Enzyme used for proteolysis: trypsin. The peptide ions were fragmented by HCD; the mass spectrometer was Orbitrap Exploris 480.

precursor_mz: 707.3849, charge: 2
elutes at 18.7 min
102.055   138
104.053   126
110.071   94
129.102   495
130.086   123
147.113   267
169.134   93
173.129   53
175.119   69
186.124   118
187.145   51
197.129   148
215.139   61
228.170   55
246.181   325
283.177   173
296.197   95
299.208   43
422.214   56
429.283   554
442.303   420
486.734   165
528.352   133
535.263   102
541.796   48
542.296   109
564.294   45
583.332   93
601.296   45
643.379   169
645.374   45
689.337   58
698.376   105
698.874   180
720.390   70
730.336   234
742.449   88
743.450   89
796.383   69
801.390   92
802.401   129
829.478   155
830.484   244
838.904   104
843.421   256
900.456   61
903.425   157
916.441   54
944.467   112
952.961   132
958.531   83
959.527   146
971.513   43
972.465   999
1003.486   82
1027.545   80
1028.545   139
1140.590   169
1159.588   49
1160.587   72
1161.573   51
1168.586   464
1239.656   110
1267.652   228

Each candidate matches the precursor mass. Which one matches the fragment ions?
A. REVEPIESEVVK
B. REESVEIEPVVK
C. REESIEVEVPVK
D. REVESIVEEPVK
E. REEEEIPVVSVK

Chosen: B (REESVEIEPVVK).

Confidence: confident
Fragment annotation: 102.055 [imm E], 129.102 [y1-H2O], 130.086 [y1-NH3], 147.113 [y1], 169.134 [int(PV-CO)], 197.129 [int(PV)], 228.170 [y2-H2O], 246.181 [y2], 296.197 [int(PVV)], 422.214 [b7++], 442.303 [y4], 486.734 [b8++], 535.263 [b9++], 601.296 [b5], 698.376 [prec-H2O++], 698.874 [prec-NH3++], 730.336 [b6], 843.421 [b7], 944.467 [a8], 972.465 [b8], 1140.590 [a10], 1168.586 [b10], 1239.656 [y11-H2O], 1267.652 [b11]
Looks chimeric with: KKVAELADDGMESVDVPGKK [z=3] - 429.283 [y4], 528.352 [y5], 643.379 [y6], 742.449 [y7], 829.478 [y8], 1027.545 [b10]